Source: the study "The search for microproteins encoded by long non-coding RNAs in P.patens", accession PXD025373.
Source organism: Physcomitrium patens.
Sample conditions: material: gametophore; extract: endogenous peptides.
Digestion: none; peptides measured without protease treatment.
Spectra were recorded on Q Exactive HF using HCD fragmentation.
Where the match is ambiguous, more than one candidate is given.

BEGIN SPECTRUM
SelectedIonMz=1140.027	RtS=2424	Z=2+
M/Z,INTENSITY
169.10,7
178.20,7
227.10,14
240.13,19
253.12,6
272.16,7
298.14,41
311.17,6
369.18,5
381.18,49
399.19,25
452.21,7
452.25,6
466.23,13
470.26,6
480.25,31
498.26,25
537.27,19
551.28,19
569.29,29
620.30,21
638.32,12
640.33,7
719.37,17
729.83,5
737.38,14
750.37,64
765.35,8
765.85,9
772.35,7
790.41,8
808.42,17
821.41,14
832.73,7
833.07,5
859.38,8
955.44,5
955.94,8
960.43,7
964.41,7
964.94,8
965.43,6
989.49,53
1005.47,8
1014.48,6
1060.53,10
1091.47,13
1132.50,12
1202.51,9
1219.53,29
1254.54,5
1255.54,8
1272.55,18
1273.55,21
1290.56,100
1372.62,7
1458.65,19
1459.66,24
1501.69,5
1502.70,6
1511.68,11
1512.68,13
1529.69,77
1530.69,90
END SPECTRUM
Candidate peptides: {"TGPASKDDSTMQAPAAPEATVAY": 0.90}
Intensity explained: 74%
Protein's organism: Physcomitrium patens
Residues the ladder does not order: T1-D8, P14-A15, P17-V21, A22-Y23
Fragment assignments: 169.10 PA internal, 227.10 PE internal, 240.13 APA internal, 253.12 y2, 272.16 ATV internal, 298.14 APE internal, 311.17 APAA internal, 369.18 AAPE internal, 399.19 PEAT internal, 466.23 PAAPE internal, 498.26 PEATV internal, 537.27 PAAPEA internal, 569.29 PEATVA internal, 729.83 b15++, 750.37 y7, 765.35 b16++, 765.85 b16++ isotope, 772.35 b8, 821.41 y8, 859.38 b9, 955.44 b20-H2O++, 955.94 b20-H2O++ isotope, 960.43 b10, 989.49 y10, 1005.47 b21-NH3++, 1060.53 y11, 1091.47 b11, 1219.53 b12, 1272.55 b13-H2O, 1273.55 b13-H2O isotope, 1290.56 b13, 1458.65 b15, 1459.66 b15 isotope, 1501.69 a16, 1502.70 a16 isotope, 1511.68 b16-H2O, 1512.68 b16-H2O isotope, 1529.69 b16, 1530.69 b16 isotope